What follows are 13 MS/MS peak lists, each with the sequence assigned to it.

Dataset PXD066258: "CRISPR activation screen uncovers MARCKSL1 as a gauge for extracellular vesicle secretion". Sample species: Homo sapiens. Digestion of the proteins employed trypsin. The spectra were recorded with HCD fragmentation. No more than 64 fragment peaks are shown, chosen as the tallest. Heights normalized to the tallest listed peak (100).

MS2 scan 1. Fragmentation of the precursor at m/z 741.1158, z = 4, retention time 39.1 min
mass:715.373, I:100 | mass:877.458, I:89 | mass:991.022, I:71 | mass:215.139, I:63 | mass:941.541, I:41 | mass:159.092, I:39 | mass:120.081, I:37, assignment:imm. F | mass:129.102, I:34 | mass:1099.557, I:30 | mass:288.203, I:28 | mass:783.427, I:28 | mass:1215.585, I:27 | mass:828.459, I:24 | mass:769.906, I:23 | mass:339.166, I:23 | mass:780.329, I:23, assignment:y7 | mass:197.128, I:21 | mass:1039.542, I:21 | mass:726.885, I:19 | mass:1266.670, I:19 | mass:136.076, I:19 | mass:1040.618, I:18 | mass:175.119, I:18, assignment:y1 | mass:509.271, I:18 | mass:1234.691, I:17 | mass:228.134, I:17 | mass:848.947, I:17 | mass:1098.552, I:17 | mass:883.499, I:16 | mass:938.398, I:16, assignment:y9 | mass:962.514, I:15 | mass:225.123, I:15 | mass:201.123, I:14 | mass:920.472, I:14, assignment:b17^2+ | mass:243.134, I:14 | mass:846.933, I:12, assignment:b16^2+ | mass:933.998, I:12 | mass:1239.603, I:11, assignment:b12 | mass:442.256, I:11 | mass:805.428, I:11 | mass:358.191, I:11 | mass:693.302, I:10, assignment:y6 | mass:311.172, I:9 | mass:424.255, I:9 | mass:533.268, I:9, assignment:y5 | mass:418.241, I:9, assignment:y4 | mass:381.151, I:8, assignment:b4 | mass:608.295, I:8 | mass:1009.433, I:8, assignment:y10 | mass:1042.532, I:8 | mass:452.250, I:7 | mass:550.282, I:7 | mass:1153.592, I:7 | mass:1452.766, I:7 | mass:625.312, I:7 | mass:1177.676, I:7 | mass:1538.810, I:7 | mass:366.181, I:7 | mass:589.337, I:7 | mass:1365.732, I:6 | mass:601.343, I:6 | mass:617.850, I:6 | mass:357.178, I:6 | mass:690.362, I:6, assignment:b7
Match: GHDAPVLSLSFDPKDIFLASASC[+57.0215]DGSVR, probability 90%

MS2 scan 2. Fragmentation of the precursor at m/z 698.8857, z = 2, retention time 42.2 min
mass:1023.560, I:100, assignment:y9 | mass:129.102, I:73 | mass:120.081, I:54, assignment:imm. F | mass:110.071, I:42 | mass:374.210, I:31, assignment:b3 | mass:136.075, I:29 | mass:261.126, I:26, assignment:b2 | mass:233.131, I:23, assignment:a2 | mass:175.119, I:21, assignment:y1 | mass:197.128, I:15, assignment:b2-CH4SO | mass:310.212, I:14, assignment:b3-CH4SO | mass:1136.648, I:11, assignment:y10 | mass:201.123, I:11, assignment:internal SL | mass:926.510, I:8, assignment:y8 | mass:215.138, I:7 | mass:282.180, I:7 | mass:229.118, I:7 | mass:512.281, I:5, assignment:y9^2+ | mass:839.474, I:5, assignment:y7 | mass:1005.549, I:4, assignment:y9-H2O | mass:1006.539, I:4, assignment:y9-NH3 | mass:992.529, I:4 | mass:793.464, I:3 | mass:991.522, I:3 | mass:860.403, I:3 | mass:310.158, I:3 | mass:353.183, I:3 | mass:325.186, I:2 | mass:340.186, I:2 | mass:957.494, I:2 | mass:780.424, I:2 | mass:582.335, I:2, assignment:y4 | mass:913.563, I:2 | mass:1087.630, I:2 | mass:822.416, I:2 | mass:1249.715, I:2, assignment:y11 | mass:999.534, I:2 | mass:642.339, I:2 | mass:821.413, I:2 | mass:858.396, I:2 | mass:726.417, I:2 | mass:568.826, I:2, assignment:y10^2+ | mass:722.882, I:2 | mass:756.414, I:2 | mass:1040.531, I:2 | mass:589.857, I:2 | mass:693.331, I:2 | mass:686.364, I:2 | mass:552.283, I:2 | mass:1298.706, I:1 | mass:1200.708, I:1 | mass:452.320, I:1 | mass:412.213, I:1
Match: M[+15.9949]LLPSGSLFFLR, probability 99%

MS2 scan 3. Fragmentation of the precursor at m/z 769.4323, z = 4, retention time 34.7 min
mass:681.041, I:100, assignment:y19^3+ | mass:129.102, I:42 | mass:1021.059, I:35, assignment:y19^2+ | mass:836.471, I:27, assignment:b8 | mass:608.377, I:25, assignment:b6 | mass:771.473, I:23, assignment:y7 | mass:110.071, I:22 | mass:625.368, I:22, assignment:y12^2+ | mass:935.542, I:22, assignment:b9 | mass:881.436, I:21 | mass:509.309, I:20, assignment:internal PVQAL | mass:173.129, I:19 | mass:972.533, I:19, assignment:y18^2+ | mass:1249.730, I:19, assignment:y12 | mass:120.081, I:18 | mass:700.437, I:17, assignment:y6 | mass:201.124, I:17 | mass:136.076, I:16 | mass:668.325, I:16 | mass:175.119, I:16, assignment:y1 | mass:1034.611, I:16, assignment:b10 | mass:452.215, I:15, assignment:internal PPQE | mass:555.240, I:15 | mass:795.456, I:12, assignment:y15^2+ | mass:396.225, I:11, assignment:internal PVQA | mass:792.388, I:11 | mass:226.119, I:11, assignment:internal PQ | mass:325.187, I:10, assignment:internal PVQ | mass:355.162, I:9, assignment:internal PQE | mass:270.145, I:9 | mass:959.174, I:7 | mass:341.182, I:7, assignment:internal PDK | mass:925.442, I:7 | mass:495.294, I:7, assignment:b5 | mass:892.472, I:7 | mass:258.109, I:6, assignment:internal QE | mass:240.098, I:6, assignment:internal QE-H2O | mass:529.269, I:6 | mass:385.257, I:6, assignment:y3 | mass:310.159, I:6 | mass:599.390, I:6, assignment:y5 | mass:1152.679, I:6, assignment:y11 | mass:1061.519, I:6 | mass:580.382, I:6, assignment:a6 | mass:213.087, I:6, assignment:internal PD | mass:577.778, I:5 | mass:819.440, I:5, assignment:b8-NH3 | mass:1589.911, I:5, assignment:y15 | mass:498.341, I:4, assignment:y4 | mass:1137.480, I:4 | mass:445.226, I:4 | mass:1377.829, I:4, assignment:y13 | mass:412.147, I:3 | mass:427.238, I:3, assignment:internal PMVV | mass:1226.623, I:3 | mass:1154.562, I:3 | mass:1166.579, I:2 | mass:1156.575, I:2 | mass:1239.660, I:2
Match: VPVQALPMVVPPQEPDKPPANVATTLPIR, probability 98%

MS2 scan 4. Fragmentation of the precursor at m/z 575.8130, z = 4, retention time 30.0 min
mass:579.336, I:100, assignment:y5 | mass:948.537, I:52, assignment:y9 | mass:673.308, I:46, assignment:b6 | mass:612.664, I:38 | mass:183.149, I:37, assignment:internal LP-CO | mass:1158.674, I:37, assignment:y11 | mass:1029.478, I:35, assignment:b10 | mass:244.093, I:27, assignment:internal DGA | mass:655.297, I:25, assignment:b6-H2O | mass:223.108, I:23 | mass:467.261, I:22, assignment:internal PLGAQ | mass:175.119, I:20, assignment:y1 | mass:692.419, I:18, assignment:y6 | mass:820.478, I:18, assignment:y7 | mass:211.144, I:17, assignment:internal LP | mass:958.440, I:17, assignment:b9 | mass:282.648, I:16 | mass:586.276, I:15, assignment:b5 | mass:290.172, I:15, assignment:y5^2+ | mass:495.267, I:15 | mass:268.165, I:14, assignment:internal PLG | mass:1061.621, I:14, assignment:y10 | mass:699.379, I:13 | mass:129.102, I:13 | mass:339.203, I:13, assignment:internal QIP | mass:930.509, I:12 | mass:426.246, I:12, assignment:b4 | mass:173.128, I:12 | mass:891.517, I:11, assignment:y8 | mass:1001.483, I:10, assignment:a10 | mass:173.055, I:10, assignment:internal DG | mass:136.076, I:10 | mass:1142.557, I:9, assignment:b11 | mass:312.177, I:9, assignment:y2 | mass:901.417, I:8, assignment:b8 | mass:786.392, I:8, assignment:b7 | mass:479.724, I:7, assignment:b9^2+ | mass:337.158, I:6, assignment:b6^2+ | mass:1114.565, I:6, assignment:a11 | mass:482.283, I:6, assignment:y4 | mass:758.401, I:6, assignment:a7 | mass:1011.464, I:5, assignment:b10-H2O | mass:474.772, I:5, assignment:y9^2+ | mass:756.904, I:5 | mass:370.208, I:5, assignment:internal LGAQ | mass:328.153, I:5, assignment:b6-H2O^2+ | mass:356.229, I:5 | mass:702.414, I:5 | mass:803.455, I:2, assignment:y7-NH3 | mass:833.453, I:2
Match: RAPTC[+57.0215]SLDGALPLGAQIPAVHR, probability 99%

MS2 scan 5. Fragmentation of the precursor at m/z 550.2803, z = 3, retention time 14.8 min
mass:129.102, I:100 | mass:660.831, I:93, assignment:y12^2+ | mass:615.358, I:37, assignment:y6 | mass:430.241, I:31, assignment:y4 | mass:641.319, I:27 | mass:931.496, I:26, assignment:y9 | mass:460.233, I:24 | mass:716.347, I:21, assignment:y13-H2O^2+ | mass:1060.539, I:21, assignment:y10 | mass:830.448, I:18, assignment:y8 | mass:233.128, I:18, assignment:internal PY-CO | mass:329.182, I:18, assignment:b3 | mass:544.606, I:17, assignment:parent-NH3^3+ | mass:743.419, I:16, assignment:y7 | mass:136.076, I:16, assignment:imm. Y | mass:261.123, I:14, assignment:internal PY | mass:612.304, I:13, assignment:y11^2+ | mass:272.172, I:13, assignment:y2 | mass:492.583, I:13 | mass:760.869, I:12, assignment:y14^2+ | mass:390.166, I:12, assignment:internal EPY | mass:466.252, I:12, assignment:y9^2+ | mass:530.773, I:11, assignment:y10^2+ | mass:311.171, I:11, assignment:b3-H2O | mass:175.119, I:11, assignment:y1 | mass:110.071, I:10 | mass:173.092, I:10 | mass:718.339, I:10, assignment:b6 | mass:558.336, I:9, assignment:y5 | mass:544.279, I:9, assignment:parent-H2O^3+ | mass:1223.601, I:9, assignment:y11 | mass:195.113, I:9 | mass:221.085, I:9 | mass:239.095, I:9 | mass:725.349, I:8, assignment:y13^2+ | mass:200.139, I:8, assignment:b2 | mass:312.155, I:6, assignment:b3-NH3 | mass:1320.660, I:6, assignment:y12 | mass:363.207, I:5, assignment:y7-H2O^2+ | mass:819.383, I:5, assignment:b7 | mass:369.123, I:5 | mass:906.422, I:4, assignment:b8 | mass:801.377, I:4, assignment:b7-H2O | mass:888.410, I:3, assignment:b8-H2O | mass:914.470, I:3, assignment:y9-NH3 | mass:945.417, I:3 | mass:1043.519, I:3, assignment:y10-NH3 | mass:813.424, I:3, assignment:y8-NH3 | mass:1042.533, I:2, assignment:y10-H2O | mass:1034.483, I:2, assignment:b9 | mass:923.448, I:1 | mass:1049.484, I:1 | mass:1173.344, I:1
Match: KAEPYETSQGKGTPR, probability 99%

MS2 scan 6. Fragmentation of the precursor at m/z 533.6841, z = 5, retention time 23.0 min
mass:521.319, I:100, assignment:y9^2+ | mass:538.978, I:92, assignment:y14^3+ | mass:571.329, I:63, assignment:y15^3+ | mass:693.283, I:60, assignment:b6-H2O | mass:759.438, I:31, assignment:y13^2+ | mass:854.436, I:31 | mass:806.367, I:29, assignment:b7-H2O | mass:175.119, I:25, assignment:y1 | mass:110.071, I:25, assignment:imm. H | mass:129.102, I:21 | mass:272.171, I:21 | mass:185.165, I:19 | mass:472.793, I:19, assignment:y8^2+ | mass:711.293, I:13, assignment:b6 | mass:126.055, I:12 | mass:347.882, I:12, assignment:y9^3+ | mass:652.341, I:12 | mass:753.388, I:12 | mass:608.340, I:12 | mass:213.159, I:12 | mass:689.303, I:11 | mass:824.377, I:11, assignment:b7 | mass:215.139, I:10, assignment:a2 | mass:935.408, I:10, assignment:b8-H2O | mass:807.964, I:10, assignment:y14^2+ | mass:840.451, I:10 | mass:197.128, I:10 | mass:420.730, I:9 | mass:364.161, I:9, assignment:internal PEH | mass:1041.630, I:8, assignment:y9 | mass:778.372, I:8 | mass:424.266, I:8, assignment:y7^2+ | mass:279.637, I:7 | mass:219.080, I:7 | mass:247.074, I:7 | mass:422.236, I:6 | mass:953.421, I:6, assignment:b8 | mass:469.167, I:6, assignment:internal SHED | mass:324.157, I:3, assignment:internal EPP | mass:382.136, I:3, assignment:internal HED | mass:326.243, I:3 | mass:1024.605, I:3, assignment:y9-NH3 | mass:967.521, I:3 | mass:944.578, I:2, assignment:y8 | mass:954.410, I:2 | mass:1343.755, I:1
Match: ELSHEDLEPPPEHIPPPPRPPKR, probability 90%

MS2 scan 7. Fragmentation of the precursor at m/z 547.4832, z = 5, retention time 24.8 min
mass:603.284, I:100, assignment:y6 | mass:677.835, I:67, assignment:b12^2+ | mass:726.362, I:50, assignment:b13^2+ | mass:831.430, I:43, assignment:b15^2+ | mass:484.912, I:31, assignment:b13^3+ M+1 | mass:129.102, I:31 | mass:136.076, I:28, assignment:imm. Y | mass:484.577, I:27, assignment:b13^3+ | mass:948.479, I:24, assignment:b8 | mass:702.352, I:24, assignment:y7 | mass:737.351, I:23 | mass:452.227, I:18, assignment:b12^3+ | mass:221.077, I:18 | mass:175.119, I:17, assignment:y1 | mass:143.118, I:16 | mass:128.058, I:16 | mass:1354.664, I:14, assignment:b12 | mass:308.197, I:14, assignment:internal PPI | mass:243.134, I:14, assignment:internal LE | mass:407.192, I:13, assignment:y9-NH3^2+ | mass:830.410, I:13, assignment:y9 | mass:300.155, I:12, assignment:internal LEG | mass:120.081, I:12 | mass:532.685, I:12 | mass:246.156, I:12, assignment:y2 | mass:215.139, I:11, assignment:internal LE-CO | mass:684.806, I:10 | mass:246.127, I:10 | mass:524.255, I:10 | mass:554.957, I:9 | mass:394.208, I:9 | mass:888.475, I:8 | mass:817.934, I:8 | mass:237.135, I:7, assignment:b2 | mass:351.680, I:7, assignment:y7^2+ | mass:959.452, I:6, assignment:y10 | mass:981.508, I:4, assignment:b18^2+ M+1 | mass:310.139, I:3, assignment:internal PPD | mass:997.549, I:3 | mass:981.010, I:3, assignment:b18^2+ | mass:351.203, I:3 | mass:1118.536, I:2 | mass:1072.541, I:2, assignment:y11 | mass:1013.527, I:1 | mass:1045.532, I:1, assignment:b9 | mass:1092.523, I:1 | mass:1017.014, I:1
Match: VHYARPSHPPPDPPILEGAVGGNEAR, probability 99%

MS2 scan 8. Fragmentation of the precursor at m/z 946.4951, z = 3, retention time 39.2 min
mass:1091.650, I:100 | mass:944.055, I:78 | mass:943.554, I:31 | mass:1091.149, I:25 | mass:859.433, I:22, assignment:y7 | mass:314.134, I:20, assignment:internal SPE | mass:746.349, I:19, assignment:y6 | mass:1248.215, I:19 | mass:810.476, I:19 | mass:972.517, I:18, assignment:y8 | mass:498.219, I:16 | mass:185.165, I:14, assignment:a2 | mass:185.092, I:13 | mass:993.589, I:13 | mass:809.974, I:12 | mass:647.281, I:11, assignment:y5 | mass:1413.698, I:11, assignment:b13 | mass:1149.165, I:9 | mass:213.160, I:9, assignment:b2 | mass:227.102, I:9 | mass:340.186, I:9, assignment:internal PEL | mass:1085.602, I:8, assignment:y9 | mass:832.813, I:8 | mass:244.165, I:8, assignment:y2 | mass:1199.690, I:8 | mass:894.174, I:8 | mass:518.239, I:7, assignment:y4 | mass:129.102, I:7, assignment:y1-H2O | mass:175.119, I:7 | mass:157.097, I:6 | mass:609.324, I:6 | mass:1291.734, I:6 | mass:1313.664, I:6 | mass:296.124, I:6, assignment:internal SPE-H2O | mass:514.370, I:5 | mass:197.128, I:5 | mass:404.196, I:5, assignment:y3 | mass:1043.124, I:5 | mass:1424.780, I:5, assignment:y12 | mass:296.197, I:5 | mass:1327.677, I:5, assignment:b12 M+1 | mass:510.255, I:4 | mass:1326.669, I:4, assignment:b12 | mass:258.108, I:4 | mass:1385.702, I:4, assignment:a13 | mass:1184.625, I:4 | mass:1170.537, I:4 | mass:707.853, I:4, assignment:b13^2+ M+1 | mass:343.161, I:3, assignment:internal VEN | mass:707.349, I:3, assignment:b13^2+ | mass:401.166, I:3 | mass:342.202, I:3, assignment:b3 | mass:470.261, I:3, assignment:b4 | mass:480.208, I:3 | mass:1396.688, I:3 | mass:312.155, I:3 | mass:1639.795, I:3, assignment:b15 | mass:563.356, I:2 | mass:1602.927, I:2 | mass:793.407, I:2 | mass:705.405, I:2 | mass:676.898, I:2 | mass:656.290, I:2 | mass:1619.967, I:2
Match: VIEQPIRGMGMNSPELLLLVENC[+57.0215]PK, probability 99%

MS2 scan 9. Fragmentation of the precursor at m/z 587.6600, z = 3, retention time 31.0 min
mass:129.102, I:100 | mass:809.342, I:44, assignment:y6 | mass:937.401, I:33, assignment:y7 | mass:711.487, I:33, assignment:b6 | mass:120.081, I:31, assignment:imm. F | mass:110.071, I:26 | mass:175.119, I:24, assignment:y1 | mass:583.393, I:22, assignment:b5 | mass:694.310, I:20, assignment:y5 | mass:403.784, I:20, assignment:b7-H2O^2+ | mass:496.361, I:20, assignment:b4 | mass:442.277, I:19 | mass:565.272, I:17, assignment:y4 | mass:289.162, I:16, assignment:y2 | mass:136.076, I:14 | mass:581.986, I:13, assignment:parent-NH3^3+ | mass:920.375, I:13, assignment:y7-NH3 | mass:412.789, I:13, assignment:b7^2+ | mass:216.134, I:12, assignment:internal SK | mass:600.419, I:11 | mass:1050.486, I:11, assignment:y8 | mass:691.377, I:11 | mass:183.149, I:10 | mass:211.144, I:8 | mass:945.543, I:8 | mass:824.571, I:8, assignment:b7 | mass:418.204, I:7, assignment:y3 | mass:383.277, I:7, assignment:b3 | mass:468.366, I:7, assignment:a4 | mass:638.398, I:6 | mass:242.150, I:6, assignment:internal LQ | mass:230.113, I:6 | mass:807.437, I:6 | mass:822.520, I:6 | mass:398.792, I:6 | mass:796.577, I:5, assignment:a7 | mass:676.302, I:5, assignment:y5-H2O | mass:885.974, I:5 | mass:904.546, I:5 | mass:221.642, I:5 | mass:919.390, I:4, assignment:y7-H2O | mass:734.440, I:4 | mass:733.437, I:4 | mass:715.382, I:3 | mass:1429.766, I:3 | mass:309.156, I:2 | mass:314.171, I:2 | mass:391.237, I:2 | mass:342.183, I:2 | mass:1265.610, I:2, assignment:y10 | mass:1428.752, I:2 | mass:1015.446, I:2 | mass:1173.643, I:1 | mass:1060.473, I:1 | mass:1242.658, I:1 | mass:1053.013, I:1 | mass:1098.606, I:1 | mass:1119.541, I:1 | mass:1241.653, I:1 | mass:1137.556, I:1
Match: RLLISKLQDEFENR, probability 99%

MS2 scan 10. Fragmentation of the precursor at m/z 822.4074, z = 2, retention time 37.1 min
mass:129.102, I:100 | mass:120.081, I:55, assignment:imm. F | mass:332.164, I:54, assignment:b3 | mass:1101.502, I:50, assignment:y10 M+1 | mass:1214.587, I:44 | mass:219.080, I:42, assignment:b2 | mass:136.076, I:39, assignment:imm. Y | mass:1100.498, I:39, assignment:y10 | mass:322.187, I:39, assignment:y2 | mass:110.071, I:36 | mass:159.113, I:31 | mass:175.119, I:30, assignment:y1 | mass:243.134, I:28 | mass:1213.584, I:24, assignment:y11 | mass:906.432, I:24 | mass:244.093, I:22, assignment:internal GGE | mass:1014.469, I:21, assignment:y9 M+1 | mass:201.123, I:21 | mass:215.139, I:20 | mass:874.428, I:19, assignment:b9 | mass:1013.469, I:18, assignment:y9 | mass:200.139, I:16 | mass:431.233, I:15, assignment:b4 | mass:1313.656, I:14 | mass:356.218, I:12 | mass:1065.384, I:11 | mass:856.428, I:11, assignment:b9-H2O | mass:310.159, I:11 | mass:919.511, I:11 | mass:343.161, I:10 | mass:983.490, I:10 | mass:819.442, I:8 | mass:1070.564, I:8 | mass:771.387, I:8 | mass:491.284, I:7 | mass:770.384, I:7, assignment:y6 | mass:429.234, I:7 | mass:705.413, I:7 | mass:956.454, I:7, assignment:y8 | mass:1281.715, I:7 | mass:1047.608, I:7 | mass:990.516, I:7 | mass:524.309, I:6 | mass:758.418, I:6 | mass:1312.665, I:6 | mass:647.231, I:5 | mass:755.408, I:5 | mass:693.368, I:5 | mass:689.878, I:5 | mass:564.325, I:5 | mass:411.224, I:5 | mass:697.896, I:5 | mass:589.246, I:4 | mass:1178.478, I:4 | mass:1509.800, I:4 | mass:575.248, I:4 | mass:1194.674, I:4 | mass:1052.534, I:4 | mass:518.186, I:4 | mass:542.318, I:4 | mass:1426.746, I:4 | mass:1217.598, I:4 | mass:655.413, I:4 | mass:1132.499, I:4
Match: SMLVISGGEGYIDFR, probability 99%

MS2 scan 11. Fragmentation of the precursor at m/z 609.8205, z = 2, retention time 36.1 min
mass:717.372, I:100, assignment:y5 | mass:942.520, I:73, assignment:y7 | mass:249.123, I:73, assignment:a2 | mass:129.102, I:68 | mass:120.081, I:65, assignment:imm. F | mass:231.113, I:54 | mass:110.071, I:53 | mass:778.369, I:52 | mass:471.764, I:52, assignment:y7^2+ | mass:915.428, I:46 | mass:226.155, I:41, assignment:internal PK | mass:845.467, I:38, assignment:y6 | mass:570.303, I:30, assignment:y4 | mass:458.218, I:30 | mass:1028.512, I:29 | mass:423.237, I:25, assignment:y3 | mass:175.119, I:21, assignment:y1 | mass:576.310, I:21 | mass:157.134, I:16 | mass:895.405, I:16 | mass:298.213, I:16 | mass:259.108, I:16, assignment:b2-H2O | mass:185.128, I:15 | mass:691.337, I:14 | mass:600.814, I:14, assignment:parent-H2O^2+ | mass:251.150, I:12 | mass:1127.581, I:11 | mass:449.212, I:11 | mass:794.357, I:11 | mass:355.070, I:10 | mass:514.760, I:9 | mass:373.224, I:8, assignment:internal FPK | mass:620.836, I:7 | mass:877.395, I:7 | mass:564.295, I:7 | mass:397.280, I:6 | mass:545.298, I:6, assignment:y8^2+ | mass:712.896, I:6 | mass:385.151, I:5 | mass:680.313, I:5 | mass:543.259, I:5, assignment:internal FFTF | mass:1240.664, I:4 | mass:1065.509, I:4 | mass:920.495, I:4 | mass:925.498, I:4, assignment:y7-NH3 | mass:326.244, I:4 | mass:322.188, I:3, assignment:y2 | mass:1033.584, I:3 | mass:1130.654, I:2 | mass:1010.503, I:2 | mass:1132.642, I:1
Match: EFPKFFTFR, probability 99%

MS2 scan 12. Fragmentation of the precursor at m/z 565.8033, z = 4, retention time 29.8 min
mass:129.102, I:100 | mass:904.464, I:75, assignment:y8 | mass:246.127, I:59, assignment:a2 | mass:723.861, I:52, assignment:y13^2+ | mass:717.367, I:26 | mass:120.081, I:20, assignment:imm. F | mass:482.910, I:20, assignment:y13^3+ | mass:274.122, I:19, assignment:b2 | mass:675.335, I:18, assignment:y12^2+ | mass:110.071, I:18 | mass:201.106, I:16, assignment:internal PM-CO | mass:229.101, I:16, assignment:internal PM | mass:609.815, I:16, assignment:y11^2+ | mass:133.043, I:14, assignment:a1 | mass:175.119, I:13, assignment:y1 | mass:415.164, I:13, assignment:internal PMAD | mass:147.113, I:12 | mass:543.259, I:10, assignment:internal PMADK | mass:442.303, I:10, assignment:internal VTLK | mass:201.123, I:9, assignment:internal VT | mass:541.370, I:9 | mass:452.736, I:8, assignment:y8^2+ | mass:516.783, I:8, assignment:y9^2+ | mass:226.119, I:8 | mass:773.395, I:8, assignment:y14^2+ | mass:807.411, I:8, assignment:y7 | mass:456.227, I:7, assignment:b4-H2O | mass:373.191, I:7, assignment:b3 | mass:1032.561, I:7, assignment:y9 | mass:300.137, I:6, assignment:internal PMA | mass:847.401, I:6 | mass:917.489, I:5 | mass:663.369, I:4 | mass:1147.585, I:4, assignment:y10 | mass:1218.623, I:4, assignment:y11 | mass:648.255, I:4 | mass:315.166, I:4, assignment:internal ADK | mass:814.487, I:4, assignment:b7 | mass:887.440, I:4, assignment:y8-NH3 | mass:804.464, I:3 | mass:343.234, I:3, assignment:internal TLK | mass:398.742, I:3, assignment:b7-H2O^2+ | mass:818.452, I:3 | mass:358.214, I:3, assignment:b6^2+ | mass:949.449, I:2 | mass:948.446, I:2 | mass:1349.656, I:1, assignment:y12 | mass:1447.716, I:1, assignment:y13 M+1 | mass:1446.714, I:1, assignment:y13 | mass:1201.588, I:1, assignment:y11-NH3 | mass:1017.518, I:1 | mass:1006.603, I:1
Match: C[+57.0215]LVTLKVPMADKPGNTVNFR, probability 99%

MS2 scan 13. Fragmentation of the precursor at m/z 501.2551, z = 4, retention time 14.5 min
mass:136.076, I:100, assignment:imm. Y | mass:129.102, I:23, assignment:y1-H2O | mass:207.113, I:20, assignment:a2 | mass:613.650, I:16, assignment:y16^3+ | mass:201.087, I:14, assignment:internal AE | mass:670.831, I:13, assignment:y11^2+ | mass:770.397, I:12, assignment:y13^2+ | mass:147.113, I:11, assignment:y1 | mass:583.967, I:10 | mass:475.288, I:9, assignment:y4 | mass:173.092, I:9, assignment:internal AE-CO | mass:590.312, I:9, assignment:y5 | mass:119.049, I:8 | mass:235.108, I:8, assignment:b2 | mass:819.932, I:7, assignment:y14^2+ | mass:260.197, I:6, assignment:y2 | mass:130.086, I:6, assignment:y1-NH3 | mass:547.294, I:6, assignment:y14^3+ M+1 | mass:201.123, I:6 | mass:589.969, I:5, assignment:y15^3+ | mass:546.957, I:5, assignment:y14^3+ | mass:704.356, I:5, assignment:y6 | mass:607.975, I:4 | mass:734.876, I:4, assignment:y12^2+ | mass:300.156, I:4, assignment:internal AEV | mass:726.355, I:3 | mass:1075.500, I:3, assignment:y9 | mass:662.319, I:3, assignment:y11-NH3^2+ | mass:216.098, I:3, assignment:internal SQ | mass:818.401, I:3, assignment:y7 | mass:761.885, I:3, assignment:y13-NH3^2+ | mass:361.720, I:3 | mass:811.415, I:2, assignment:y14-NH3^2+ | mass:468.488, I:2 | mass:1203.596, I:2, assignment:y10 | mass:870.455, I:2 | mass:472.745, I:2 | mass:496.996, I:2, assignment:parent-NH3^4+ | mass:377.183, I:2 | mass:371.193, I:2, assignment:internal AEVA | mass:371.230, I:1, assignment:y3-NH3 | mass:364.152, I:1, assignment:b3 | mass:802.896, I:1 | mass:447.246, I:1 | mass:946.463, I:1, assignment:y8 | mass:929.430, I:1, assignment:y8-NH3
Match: YAEVAKHKEQNNDSQLK, probability 99%